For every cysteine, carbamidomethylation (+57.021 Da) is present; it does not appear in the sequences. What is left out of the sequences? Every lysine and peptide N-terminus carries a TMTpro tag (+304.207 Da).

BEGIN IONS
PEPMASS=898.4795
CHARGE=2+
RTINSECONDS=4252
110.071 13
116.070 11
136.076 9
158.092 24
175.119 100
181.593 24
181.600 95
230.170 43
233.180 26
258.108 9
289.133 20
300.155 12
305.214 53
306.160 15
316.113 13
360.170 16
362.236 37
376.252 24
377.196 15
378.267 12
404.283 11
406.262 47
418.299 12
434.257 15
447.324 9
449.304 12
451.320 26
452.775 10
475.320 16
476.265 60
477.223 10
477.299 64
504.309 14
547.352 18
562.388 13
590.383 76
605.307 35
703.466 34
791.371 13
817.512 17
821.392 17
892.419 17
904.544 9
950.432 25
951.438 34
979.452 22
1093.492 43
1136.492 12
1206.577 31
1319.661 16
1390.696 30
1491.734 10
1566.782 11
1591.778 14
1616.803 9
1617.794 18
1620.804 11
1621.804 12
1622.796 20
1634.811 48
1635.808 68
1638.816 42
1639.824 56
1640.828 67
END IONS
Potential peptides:
* TALINSTGEEVAMR (99%)
Mods: only the fixed ones | Formula: C69[13C]7H131N19[15N]2O26S | Monoisotopic mass: 1794.9470 Da | Precursor error: -1.4 ppm | Intensity explained: 47% | Bonds covered: 12 of 13 | Species: Mus musculus | Order taken from the database: G8-E9
Labelled peaks: y1+ 175.119 | b3+ 590.383 | b2+ 477.299 | y4+ 476.265 | cleaved tag 305.214 | b1+ 406.262 | y10+ 1093.492 | y5+ 605.307 | b4+ 703.466 | y11+ 1206.577 | y13+ 1390.696 | y1-NH3+ 158.092 | y9+ 979.452 | y2-NH3+ 289.133 | y8+ 892.419 | b5+ 817.512 | y3-NH3+ 360.170 | y12+ 1319.661 | y2+ 306.160 | y3+ 377.196 | a3+ 562.388 | int. GEE 316.113 | y7+ 791.371 | a1+ 378.267 | a2+ 449.304 | int. EVA 300.155 | b6+ 904.544

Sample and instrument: Species: Mus musculus. Sample conditions: material: liver; mixed channels: liver from 8 mouse strains (129S1/SvImJ, A/J, C57BL/6J, CAST/EiJ, NOD/ShiLtJ, NZO/HlLtJ, PWK/PhJ, WSB/EiJ). For digestion, trypsin was used. Measured on Orbitrap Eclipse (HCD).